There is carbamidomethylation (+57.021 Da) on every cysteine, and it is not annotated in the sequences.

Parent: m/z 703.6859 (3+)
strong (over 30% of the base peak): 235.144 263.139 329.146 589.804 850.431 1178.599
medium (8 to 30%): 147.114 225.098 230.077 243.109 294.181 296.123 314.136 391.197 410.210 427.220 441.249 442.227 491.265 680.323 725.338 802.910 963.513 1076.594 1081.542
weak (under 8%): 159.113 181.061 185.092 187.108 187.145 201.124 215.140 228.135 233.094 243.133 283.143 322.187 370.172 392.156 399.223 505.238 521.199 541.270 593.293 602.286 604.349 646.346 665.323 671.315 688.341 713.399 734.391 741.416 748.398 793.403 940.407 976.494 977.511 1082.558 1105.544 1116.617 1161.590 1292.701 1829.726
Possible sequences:
- YVQNPSELPPENHIACIK (confidence 0.99)
PTMs: only the fixed ones | Formula: C93H145N25O29S | Precursor mass error: -0.1 ppm | Matched intensity: 45% | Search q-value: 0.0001 | Source protein: Elongation factor 4 (lepA, Q9ZM93) | Residues: 391-408 | Species: Helicobacter pylori | Neutral mass: 2108.036 Da | Stretches of unproven order: Y1-V2, P5-E7, P10-H13, A15-I17
Fragment ions:
147.114: y1
235.144: a2
263.139: b2
296.123: internal PSE-18
314.136: internal PSE
322.187: internal HIA
391.197: b3
427.220: internal PSEL
491.265: y4
505.238: b4
589.804: y10^2+
604.349: y5
646.346: y11^2+
671.315: b6-18
688.341: internal PPENHI
802.910: y14^2+
1081.542: y9
1178.599: y10
Another precursor seems to contribute: NDVLIGISTSGNSK, 2+, precursor 702.87. Ions: b2 230.077, b3 329.146, b4 442.227, y6 593.293, y7 680.323, y8 793.403, y9 850.431, y10 963.513, y11 1076.594

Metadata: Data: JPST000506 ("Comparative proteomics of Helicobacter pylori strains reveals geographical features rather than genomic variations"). Sample details: organism: Helicobacter pylori. The digest was prepared with trypsin.